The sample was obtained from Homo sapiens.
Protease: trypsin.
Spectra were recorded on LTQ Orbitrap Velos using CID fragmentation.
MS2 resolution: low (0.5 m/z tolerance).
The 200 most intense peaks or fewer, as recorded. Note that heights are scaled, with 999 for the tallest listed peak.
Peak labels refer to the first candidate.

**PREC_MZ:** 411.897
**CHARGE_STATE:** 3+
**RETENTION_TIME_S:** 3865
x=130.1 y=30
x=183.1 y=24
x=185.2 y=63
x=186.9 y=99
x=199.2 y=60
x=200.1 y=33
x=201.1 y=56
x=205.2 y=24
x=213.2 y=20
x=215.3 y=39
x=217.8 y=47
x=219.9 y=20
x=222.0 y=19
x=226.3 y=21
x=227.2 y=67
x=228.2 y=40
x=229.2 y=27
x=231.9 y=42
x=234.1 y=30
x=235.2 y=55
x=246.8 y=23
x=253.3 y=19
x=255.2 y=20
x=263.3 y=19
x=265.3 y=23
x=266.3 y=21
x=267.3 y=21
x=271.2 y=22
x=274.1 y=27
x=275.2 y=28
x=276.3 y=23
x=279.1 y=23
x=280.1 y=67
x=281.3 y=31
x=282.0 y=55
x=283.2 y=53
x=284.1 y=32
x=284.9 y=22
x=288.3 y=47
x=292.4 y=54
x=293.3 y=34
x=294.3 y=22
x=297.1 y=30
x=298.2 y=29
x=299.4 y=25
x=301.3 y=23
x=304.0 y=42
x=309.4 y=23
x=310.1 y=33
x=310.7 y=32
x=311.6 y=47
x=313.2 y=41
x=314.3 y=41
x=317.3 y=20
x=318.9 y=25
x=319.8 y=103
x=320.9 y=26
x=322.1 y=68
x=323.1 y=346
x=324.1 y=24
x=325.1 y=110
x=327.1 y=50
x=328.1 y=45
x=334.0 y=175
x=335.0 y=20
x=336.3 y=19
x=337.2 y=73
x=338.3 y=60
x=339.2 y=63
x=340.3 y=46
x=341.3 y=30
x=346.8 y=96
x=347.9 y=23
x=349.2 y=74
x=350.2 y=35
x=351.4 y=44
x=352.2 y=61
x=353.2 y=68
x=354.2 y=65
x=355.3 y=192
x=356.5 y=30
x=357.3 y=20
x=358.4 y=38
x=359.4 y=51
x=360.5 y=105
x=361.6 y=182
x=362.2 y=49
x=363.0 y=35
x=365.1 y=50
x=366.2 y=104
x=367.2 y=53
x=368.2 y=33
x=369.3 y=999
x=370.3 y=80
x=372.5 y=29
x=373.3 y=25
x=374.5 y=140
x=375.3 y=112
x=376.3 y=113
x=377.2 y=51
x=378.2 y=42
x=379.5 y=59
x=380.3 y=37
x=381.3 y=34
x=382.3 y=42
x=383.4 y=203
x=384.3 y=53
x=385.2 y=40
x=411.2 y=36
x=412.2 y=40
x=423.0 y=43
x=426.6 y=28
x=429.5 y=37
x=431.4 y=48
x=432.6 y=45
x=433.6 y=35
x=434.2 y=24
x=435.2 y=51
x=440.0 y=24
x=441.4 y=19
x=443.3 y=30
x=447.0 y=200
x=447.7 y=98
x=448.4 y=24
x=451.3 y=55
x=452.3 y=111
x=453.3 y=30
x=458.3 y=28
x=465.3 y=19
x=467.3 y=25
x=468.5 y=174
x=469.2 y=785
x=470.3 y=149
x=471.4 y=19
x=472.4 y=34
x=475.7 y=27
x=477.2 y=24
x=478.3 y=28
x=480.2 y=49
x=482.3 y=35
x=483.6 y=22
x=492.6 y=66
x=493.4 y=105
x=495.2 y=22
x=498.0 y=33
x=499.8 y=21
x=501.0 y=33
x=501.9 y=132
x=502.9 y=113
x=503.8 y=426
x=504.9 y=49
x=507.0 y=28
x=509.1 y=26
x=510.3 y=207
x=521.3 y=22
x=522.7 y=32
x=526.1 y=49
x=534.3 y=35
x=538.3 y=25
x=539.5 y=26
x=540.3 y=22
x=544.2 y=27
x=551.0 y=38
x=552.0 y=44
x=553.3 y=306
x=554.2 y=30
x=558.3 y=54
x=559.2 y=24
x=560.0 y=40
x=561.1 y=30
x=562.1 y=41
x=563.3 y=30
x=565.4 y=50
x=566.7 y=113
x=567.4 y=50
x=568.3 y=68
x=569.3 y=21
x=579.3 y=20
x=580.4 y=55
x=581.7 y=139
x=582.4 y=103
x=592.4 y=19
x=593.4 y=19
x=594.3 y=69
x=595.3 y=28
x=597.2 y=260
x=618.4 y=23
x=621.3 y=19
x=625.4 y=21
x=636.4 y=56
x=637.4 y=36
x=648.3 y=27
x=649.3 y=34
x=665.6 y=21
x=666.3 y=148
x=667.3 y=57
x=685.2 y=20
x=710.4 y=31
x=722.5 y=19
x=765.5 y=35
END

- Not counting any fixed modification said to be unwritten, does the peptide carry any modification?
  Yes - a heavy SILAC label on R10.

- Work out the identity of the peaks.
  355.3: y3 +GIR(+10), 469.2: y4 +N, 510.3: y8 2+, 566.7: y9 2+ +L, 666.3: b5, 334.0: b5 2+, 383.4: b6 2+ +V, 452.3: y4-NH3 or a4, 356.5: y3 iso1, 470.3: y4 iso1, 667.3: b5 iso1

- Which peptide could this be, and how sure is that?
  TLHQWVNGIR(+10)
How sure: 99%
Competing matches: nothing close

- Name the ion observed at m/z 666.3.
  The signal at m/z 666.3 corresponds to b5, namely the first 5 residues (TLHQW), charge 1+.

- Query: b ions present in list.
  b5 and b6.